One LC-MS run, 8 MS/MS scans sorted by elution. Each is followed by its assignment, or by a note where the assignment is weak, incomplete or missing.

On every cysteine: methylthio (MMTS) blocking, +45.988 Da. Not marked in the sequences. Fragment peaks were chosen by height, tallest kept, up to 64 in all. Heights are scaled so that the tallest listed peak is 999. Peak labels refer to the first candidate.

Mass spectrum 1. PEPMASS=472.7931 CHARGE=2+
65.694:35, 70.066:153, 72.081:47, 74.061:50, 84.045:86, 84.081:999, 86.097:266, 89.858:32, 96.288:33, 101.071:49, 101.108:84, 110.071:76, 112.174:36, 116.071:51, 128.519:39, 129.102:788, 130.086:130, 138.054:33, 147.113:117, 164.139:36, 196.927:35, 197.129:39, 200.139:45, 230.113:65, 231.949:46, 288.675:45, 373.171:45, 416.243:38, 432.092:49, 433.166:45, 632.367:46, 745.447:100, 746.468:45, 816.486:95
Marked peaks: 147.113 [y1]; 632.367 [y5]; 745.447 [y6]; 816.486 [y7]; 200.139 [b2]; 129.102 [y1-18]; 130.086 [y1-17]; 101.108 [a1]; 373.171 [int(E(me)TQ)]; 74.061 [immonium T]; 84.045 [immonium Q-17]; 84.081 [immonium K-17]; 86.097 [immonium L/I]; 101.071 [immonium Q]
Suggested sequence: KALE(me)TQIK (85%)
Species: Diaphorina citri

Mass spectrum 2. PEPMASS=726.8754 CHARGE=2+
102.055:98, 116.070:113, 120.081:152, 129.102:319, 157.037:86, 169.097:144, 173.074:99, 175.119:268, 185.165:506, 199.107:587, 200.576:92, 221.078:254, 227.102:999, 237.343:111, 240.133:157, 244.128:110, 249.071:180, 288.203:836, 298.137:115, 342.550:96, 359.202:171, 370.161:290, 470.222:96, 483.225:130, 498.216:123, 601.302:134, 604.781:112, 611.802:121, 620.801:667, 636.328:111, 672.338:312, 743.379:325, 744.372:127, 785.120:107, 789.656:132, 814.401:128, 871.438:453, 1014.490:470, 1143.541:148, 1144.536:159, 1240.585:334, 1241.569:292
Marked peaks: 175.119 [y1]; 359.202 [y3]; 601.302 [y5]; 672.338 [y6]; 743.379 [y7]; 814.401 [y8]; 871.438 [y9]; 1014.490 [y10]; 1143.541 [y11]; 1240.585 [y12]; 620.801 [y12(2+)]; 611.802 [y12-18(2+)]; 185.165 [a2]; 370.161 [int(PEE(me))]; 498.216 [int(PEE(me)GA)]; 102.055 [immonium E]; 1144.536 [y11 13C]
Suggested sequence: VIPEE(me)GAAAQNPSR (90%)
Species: Diaphorina citri

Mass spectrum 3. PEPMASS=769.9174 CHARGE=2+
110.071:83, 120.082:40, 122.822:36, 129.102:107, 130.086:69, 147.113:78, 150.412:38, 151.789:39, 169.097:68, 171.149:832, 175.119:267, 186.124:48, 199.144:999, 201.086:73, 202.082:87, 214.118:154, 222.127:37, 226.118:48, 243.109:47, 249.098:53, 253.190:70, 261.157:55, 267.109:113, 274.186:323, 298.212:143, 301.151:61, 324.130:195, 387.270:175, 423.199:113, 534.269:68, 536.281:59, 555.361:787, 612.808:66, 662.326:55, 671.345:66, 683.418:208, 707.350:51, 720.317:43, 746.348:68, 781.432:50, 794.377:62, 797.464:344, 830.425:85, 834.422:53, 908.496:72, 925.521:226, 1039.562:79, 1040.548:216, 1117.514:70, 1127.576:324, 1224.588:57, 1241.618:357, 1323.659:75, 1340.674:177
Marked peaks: 175.119 [y1]; 274.186 [y2]; 387.270 [y3]; 555.361 [y5]; 683.418 [y6]; 797.464 [y7]; 925.521 [y8]; 1040.548 [y9]; 1127.576 [y10]; 1241.618 [y11]; 199.144 [b2]; 298.212 [b3]; 908.496 [y8-17]; 1224.588 [y11-17]; 1323.659 [y12-17]; 171.149 [a2]; 169.097 [int(PA)]; 186.124 [int(VN-28)]; 202.082 [int(NS)]; 214.118 [int(VN)]; 226.118 [int(QP)]; 243.109 [int(QN)]; 301.151 [int(VNS)]
Suggested sequence: VVVNSN(deam)QNQPAIVR (98%)

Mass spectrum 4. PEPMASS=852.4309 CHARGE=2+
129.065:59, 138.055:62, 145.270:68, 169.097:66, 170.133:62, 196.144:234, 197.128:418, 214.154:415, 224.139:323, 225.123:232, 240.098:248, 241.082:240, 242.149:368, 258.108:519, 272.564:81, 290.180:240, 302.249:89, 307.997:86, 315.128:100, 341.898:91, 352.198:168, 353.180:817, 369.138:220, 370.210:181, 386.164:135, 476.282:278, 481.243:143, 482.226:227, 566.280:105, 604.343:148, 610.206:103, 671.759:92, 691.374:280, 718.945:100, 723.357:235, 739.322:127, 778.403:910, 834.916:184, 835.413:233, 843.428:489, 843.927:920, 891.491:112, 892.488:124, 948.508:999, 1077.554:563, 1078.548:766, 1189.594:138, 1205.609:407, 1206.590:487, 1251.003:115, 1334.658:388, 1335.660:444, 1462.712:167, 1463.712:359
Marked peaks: 290.180 [y2]; 476.282 [y4]; 604.343 [y5]; 691.374 [y6]; 778.403 [y7]; 891.491 [y8]; 948.508 [y9]; 1077.554 [y10]; 1205.609 [y11]; 1334.658 [y12]; 1462.712 [y13]; 242.149 [b2]; 370.210 [b3]; 723.357 [y13-17(2+)]; 224.139 [b2-18]; 225.123 [b2-17]; 352.198 [b3-18]; 353.180 [b3-17]; 481.243 [b4-18]; 482.226 [b4-17]; 739.322 [b6-17]; 214.154 [a2]; 843.428 [precursor-18(2+)]; 843.927 [precursor-17(2+)]; 240.098 [int(QE-18)]; 258.108 [int(QE)]; 315.128 [int(QEG)]; 386.164 [int(QEQ)]; 892.488 [y8 13C]; 1335.660 [y12 13C]
Suggested sequence: QLQEQEGLSSQSVTR(me) (85%)
Species: Diaphorina citri

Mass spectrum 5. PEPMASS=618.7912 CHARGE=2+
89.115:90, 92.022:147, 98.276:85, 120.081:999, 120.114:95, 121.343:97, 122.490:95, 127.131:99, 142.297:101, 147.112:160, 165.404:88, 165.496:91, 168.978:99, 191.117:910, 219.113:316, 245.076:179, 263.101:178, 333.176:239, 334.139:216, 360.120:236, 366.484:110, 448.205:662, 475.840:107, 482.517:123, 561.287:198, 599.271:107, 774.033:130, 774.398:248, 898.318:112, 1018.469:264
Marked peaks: 147.112 [y1]; 333.176 [y3]; 448.205 [y4]; 561.287 [y5]; 774.398 [y8]; 1018.469 [y10]; 219.113 [b2]; 334.139 [b3]; 191.117 [a2]; 245.076 [int(DE)]; 263.101 [int(FD)]; 120.081 [immonium F]
Suggested sequence: AFDEGGVIN(deam)GEK (99%)
Species: Diaphorina citri

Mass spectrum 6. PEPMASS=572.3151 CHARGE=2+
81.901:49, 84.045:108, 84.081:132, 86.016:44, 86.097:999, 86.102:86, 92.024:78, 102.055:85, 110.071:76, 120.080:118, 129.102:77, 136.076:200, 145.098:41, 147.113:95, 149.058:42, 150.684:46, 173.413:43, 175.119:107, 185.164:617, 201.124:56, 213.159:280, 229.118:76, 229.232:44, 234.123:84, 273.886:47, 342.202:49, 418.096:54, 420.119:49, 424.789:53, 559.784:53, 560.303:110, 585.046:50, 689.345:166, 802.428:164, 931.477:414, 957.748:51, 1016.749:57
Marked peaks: 175.119 [y1]; 560.303 [y4]; 689.345 [y5]; 802.428 [y6]; 931.477 [y7]; 213.159 [b2]; 342.202 [b3]; 185.164 [a2]; 201.124 [int(VE-28)]; 229.118 [int(VE)]; 84.045 [immonium E-18]; 86.097 [immonium L/I]; 102.055 [immonium E]
Suggested sequence: IVELEE(me)ELR (45%); or IVELEEE(me)LR (45%)
Species: Diaphorina citri

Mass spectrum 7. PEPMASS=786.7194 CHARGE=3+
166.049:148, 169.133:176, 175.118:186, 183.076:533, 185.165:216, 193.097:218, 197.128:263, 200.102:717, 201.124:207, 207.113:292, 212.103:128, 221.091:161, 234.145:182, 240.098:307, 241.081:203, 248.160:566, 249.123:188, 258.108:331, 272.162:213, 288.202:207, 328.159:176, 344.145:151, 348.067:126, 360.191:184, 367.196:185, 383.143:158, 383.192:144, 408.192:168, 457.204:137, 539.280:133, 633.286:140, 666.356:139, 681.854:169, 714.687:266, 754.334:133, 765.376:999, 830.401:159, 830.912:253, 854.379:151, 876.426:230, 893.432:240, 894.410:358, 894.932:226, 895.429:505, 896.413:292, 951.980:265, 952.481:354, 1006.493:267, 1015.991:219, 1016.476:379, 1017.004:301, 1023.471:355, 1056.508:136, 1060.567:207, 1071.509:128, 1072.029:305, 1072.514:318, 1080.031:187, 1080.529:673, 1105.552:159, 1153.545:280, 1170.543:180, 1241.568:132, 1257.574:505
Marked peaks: 234.145 [y2]; 830.401 [y15(2+)]; 894.932 [y16(2+)]; 1015.991 [y18(2+)]; 1080.031 [y19(2+)]; 200.102 [b2]; 328.159 [b3]; 457.204 [b4]; 1071.509 [y19-17(2+)]; 183.076 [b2-17]; 895.429 [b8-18]; 896.413 [b8-17]; 344.145 [int(EE(me)A)]
Suggested sequence: AQQELEE(me)AEERADLAEQAVSK (10%); or AQQELEEAE(me)ERADLAEQAVSK (5%); or AQQELEEAEE(me)RADLAEQAVSK (5%); or AQQELEEAEERADLAE(me)QAVSK (5%)

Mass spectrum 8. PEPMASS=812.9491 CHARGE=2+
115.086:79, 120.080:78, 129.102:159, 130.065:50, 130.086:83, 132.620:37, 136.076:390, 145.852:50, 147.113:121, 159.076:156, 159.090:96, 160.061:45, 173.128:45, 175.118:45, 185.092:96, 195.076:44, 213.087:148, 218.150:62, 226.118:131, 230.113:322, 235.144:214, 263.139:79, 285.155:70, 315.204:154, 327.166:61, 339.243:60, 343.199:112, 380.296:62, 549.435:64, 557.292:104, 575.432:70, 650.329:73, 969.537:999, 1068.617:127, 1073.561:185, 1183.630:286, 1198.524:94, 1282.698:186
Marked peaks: 175.118 [y1]; 969.537 [y9]; 1183.630 [y11]; 1282.698 [y12]; 159.076 [b2]; 230.113 [b3]; 343.199 [b4]; 557.292 [b6]; 315.204 [a4]
Suggested sequence: TGAIVDVPVGE(me)DLLGR (25%); or TGAIVDVPVGED(me)LLGR (10%)

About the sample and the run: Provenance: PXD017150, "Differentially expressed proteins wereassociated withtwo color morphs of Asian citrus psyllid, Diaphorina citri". The sample was prepared from Diaphorina citri. Protease used: trypsin. The measurements were made on Q Exactive.